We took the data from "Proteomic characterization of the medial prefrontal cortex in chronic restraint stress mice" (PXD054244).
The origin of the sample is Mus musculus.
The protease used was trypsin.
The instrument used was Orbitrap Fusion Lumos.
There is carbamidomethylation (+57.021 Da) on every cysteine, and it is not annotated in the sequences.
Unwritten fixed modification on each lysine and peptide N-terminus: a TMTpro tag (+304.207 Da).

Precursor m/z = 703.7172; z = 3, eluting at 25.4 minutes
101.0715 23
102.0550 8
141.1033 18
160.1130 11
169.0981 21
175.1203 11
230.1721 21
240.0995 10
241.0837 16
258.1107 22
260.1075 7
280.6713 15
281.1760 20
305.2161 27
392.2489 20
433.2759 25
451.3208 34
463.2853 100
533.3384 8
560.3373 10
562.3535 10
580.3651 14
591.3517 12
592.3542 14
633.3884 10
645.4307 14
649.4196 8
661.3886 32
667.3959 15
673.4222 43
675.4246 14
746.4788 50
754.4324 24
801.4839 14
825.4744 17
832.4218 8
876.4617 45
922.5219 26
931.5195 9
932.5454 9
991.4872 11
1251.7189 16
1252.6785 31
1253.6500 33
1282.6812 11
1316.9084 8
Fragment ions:
| m/z | ion |
|---|---|
| 451.3208 | y_1 |
| 580.3651 | y_2 |
| 667.3959 | y_3 |
| 754.4324 | y_4 |
| 825.4744 | y_5 |
| 922.5219 | y_6 |
| 392.2489 | b_1 |
| 463.2853 | b_2 |
| 560.3373 | b_3 |
| 673.4222 | b_4 |
| 801.4839 | b_5 |
| 562.3535 | y_2-H2O |
| 645.4307 | a_4 |
| 101.0715 | imm Q |
| 102.0550 | imm E |
| 305.2161 | intact tag |
Candidate: SAPIQEEQPASSEK
Estimated confidence: secure
Mods: only the fixed ones; Elemental formula: C78[13C]14H151N19[15N]4O32; Residues whose order the peaks leave open: E6-Q8